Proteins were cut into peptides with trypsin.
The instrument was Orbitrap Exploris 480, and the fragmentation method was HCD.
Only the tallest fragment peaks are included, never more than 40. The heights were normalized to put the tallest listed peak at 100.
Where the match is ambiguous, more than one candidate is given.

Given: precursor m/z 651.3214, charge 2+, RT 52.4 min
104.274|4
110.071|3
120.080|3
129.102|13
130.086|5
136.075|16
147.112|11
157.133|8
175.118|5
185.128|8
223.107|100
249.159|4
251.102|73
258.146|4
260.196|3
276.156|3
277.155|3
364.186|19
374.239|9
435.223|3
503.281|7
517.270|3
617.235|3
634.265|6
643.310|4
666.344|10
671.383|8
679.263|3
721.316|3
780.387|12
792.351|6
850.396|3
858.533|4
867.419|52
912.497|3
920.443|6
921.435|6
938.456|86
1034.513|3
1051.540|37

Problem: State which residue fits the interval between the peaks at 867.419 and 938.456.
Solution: Peak-to-peak difference 71.037; matches alanine (A), residue mass 71.037.

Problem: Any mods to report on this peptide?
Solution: No modification to report.

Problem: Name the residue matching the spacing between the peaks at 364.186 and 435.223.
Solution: The step is 71.037; alanine (A) has residue mass 71.037 and matches it.

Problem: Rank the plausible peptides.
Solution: SYIASNYENIK
Certainty: 0.99
Runners-up: -

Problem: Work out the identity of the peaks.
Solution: 147.11 [y1]; 260.20 [y2]; 374.24 [y3]; 503.28 [y4]; 666.34 [y5]; 780.39 [y6]; 867.42 [y7]; 938.46 [y8]; 1051.54 [y9]; 251.10 [b2]; 364.19 [b3]; 435.22 [b4]; 129.10 [y1-H2O]; 130.09 [y1-NH3]; 850.40 [y7-NH3]; 920.44 [y8-H2O]; 921.44 [y8-NH3]; 1034.51 [y9-NH3]; 517.27 [y9-H2O++]; 223.11 [a2]; 157.13 [IA-CO internal]; 185.13 [IA internal]; 249.16 [YI-CO internal]; 277.16 [YI internal]; 136.08 [Imm-Y]

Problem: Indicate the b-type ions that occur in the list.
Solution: b2, b3 and b4.

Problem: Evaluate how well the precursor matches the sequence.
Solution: The calculated m/z comes out at 651.3222, for an error of -1.3 ppm.

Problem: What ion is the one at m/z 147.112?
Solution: m/z 147.112, ion y1, the last residue (K), charge 1+.

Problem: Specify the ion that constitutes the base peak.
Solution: The peak at m/z 223.107 belongs to a2, i.e. the first 2 residues (SY), charge 1+, minus CO.